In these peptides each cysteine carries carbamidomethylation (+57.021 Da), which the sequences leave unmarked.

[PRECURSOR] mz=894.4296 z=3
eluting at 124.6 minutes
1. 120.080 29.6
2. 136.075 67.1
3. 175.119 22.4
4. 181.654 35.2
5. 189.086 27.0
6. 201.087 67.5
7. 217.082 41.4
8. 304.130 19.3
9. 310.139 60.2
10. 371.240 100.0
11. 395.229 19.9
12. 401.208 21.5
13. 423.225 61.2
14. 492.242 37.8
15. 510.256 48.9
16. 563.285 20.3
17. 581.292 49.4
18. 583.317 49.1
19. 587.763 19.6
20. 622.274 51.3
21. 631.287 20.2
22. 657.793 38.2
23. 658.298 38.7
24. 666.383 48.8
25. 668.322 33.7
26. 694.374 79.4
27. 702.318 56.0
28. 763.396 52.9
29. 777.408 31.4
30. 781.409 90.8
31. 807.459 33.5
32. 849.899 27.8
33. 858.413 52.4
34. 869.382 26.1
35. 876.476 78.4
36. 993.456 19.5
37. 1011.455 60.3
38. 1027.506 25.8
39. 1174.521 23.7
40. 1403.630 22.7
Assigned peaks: y2-H2O+ at 201.087, imm. Y at 136.075, b10+ at 1011.455, b14++ at 702.318, b17++ at 858.413, b12-H2O++ at 622.274, b13-H2O++ 13C at 658.298, b13-H2O++ at 657.793, imm. F at 120.080, b17-NH3++ at 849.899, b8+ at 869.382, b11+ at 1174.521, b14+ at 1403.630, y4-H2O+ at 401.208, b12++ at 631.287, b11++ at 587.763, b10-H2O+ at 993.456
Peptide call: ELM(+15.99)GAHDVAAYSAALQAFLSAELSEA
Conf.: toss-up, 60%
Also possible: anything else - toss-up, 40%

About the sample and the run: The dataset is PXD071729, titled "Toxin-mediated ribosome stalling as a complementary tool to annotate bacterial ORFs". The origin of the sample is Mycobacterium tuberculosis H37Rv. Protein digestion was performed with trypsin. The spectra were recorded on Orbitrap Eclipse.